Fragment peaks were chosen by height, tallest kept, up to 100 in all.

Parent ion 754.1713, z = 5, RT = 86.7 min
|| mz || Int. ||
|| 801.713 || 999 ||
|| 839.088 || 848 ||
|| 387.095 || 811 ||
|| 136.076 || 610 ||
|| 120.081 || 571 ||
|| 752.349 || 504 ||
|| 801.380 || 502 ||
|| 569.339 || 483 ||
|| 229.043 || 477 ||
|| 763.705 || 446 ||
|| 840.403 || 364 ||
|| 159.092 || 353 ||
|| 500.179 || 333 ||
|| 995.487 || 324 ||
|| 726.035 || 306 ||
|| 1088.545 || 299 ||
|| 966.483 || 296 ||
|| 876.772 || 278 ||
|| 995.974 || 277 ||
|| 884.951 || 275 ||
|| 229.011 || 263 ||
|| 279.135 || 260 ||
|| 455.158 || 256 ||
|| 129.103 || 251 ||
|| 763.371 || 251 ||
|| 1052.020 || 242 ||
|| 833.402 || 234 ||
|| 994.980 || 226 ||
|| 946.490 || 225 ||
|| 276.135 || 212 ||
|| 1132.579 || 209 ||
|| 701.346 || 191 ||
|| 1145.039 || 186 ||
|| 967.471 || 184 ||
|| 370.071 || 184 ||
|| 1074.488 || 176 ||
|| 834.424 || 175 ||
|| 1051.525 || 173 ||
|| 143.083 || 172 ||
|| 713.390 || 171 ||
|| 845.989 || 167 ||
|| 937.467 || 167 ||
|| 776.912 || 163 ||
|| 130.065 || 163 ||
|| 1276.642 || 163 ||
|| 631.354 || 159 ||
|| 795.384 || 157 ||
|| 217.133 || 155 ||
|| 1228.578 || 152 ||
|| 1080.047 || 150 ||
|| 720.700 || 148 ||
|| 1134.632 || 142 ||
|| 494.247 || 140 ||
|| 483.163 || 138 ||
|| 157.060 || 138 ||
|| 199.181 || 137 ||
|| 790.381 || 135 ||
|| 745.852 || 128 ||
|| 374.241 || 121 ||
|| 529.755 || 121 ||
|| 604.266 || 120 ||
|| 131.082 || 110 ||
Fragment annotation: imm. F at 120.081, imm. Y at 136.076, b2 at 143.083, imm. W at 159.092, internal AFG at 276.135, y5 at 569.339, b7 at 604.266, y11++ at 631.354, y18+++ at 726.035, y13++ at 776.912, y14++ at 834.424, b9 at 840.403, y15++ at 884.951, b10 at 937.467, y16++ at 966.483, y18-NH3++ at 1080.047, y18++ at 1088.545, b13 at 1276.642
Best match: AAFGGAEHVPPELWEPFYTDQYAQEHVKPPVTR [0.90]
Elemental formula: C175H248N44O50
Calculated mass: 3765.8216 Da
Mass error: -0.4 ppm
Bonds covered: 12 of 32
Species: Homo sapiens
Precursor neutral mass: 3765.820 Da
Residues whose order the peaks leave open: F3-E7, H8-V9, P11-L13, W14-E15, P16-F17, Q21-Y22, A23-K28, P29-R33

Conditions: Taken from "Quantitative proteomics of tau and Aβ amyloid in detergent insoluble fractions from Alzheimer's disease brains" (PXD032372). The origin of the sample is Homo sapiens. Recorded for this sample: material: frontal cortex; clinical group: Alzheimer's disease. Digestion was done with trypsin. Spectra were recorded on Orbitrap Eclipse using HCD fragmentation.